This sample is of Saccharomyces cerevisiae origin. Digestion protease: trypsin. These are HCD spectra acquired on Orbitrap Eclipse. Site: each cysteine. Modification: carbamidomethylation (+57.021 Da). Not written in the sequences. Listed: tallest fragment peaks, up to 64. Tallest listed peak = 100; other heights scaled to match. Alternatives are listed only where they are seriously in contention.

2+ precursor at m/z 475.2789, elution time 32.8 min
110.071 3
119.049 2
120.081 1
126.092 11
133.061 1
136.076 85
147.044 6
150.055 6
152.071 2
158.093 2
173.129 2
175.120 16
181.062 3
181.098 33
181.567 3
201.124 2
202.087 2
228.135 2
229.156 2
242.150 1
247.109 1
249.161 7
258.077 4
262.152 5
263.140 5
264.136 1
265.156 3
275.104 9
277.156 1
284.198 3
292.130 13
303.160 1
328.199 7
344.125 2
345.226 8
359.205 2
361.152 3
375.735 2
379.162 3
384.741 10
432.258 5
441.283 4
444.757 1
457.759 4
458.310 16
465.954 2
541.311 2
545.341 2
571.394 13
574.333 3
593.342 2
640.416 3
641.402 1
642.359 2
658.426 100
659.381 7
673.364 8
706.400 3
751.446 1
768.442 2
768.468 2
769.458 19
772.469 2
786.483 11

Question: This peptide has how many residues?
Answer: 7 residues in total.

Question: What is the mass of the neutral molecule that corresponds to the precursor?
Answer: A neutral mass of 948.543 Da follows from (m/z − 1.00728) × 2.

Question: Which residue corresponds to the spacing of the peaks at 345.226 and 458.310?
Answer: The gap equals 113.084 and corresponds to leucine or isoleucine (L/I), which has a residue mass of 113.084.

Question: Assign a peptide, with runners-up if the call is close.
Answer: YQSILK[Acetyl]R
Conf.: 99%

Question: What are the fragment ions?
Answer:
126.092  imm K(ac)-NH3
136.076  imm Y
158.093  y1-NH3
173.129  int SI-CO
175.120  y1
201.124  int SI
264.136  a2
275.104  b2-NH3
284.198  int LK[Acetyl]
292.130  b2
328.199  y2-NH3
345.226  y2
361.152  b3-H2O
379.162  b3
384.741  y6-H2O 2+
441.283  y3-NH3
458.310  y3
571.394  y4
640.416  y5-H2O
641.402  y5-NH3
658.426  y5
768.468  y6-H2O
769.458  y6-NH3
786.483  y6

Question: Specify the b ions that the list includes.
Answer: b2 and b3.

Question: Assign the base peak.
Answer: The ion observed at m/z 658.426 is y5. It represents the last 5 residues (SILKR), charge 1+.

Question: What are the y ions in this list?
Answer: y1, y2, y3, y4, y5 and y6.

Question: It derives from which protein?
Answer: Translocation protein SEC66 (SEC66, P33754), residues 180 to 186.